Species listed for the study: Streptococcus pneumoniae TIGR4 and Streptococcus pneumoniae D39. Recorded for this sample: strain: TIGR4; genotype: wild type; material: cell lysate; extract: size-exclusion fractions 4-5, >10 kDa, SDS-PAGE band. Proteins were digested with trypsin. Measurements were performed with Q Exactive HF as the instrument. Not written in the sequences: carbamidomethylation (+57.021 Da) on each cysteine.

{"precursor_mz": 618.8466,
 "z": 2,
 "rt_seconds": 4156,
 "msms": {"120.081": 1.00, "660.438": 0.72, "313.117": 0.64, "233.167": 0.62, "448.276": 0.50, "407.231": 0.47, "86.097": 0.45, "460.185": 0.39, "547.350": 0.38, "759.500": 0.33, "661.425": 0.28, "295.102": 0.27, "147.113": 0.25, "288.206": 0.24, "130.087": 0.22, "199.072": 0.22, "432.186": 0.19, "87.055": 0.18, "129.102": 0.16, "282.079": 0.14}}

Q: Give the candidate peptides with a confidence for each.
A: ESNFVLVSTLK
Estimated confidence: 0.99

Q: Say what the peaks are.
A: {"Imm-L/I": 86.097, "Imm-N": 87.055, "Imm-F": 120.081, "y1-H2O": 129.102, "y1-NH3": 130.087, "y1": 147.113, "b2-H2O": 199.072, "b3-H2O": 313.117, "y4": 448.276, "b4-H2O": 460.185, "y5": 547.350, "y6": 660.438, "y7": 759.500}

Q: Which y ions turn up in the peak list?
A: y1, y4, y5, y6 and y7.

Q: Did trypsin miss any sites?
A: No.